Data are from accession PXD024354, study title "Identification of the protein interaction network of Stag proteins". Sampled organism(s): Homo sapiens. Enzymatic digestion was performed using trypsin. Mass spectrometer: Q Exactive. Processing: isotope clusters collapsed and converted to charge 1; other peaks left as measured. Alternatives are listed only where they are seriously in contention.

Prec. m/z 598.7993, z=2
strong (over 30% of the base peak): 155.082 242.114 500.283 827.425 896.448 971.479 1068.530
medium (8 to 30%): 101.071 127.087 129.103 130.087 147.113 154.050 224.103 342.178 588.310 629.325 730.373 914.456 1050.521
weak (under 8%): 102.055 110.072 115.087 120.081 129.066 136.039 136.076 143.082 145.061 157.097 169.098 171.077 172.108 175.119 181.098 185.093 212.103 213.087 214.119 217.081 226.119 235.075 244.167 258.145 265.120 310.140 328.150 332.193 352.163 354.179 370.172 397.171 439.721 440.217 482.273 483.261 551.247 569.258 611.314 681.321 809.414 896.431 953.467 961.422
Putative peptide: GAPGSPTEPAGQK
P(correct): 99%
Mods: none
Elemental formula: C50H81N15O19
Theoretical neutral mass: 1195.5833 Da
Explained intensity: 81%
Backbone bonds with an ion: 9 of 12
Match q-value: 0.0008
From protein: Myb-binding protein 1A (MYBBP1A, Q9BQG0)
Taxon: Homo sapiens
Neutral mass: 1195.584 Da
Residues whose order the peaks leave open: G1-A2, P9-A10, G11-Q12
Explained peaks: y1 (147.113); y3 (332.193); y5 (500.283); y6 (629.325); y7 (730.373); y8 (827.425); y9 (914.456); y10 (971.479); y11 (1068.530); b2 (129.066); b3 (226.119); b5 (370.172); y1-H2O (129.103); y1-NH3 (130.087); y2-NH3 (258.145); y5-NH3 (483.261); y6-H2O (611.314); y8-H2O (809.414); y9-H2O (896.448); y10-H2O (953.467); y11-H2O (1050.521); b5-H2O (352.163); a2 (101.071); a5 (342.178); internal PG-CO (127.087); internal GS (145.061); internal PG (155.082); internal SP-CO (157.097); internal AP (169.098); internal SP (185.093); internal PGS-H2O (224.103); internal PGS (242.114); internal PTE-H2O (310.140); internal PTE (328.150); internal PAGQ (354.179); internal PGSPT (440.217); internal PGSPTE (569.258); imm E (102.055)